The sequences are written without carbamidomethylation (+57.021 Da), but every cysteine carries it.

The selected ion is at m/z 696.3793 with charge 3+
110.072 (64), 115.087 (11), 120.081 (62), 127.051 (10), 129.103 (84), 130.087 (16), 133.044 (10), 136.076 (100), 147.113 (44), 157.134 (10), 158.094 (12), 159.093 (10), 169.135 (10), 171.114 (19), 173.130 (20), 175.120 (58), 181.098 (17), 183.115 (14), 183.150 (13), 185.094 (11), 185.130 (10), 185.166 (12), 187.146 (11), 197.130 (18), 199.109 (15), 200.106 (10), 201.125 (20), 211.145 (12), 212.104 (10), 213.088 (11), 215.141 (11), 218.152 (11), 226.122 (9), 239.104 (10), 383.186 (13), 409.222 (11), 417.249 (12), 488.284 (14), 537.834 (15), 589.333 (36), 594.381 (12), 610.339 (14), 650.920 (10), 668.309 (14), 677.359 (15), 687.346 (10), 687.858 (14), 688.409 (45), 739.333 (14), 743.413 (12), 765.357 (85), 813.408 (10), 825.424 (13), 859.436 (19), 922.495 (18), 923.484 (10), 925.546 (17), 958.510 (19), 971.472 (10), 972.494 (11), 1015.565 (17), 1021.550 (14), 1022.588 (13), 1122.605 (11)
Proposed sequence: DKYPNLQVIGGN(deam)VVTAAQAK, probability 0.35 / DKYPNLQVIGGNVVTAAQAK selected as M+1, probability 0.25 / something unlisted, probability 0.40
A deamidated peptide is hard to tell from a heavier isotope of the unmodified one.
Peak annotations (best match):
- 129.103: y1-18
- 130.087: y1-17
- 136.076: imm(Y)
- 147.113: y1
- 201.125: y2-17
- 218.152: y2
- 226.122: b2-18
- 417.249: y4
- 488.284: y5
- 589.333: y6
- 688.409: y7
- 859.436: b7
- 922.495: y18^2+
- 958.510: b8

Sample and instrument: The sample was taken from Homo sapiens. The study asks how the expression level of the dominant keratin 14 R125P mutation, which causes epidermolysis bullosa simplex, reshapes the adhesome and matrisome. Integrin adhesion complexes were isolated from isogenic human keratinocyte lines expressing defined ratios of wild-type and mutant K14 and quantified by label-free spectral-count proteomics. The sample was digested using trypsin. Instrument: Q Exactive HF.